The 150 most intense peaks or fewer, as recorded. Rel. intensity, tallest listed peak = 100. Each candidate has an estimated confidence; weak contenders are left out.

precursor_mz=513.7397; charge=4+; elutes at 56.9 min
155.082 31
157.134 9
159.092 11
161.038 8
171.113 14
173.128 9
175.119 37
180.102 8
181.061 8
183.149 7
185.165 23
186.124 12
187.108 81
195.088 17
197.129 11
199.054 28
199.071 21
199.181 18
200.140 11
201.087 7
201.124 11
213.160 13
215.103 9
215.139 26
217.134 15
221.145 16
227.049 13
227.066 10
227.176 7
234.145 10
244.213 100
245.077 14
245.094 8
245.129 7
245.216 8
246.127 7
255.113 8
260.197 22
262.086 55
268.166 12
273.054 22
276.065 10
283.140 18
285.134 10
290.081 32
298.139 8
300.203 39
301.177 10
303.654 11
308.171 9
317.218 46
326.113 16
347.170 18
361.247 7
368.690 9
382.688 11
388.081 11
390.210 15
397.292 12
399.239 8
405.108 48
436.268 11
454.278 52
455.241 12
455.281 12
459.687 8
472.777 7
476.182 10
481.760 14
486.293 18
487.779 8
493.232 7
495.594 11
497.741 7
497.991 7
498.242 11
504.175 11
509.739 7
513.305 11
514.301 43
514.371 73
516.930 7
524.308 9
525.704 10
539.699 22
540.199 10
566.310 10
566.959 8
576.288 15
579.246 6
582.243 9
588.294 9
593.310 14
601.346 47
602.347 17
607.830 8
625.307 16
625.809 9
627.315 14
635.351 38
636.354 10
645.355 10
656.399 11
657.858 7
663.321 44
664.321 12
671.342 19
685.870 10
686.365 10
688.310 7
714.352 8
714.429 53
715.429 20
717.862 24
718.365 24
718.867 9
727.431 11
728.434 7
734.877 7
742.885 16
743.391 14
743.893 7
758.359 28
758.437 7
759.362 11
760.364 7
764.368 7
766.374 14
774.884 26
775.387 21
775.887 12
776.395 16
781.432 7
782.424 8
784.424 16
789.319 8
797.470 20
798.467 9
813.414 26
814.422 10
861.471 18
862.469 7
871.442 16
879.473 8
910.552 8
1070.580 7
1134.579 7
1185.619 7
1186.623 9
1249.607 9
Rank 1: C[Carbamidomethyl]EDVNGKDC[Carbamidomethyl]LM[Oxidation]IFHGLK
Confidence: 0.99
Modifications: carbamidomethylation on C1, carbamidomethylation on C9 and oxidation on M11 | Monoisotopic mass: 2050.9275 Da | Explained intensity: 36% | Precursor neutral mass: 2050.930 Da
What each peak is: y2 = 260.197, a2 = 262.086, b2 = 290.081, y5^2+ = 301.177, int. HGL = 308.171, y3 = 317.218, b3 = 405.108, y4-H2O = 436.268, y4 = 454.278, int. IFHG = 455.241, y4 M+1 = 455.281, b8^2+ = 459.687, a4 = 476.182, y8^2+ = 487.779, p-CH4SO^4+ = 497.741, p-CH4SO^4+ M+1 = 497.991, p-CH4SO^4+ M+2 = 498.242, b4 = 504.175, y13^3+ = 516.930, b9^2+ = 539.699, b9^2+ M+1 = 540.199, b14^3+ = 579.246, y15^3+ = 588.294, y10-CH4SO^2+ = 593.310, y5 = 601.346, y5 M+1 = 602.347, y10^2+ = 625.307, y10^2+ M+1 = 625.809, y12-CH4SO^2+ = 685.870, y6 = 714.429, y6 M+1 = 715.429, y12^2+ = 717.862, y12^2+ M+1 = 718.365, y12^2+ M+2 = 718.867, y13-CH4SO^2+ = 742.885, y13-CH4SO^2+ M+1 = 743.391, y13-CH4SO^2+ M+2 = 743.893, y13-NH3^2+ = 766.374, y13^2+ = 774.884, y13^2+ M+1 = 775.387, y13^2+ M+2 = 775.887, y13^2+ M+3 = 776.395, y7-CH4SO = 797.470, y7-CH4SO M+1 = 798.467, y7 = 861.471, y7 M+1 = 862.469, y8-CH4SO = 910.552, y9-CH4SO = 1070.580, y9 = 1134.579, y10 = 1249.607

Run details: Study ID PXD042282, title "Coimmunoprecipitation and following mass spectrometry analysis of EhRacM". Sample species: Entamoeba histolytica HM-1:IMSS. Sample conditions: strain: HM-1:IMSS; material: trophozoites; genotype: empty vector (pEhEx-HA mock); treatment: DSP crosslinking; medium: BIS medium; extract: anti-HA co-immunoprecipitation eluate. Cleavage enzyme: trypsin. These spectra were measured on Orbitrap Fusion Lumos.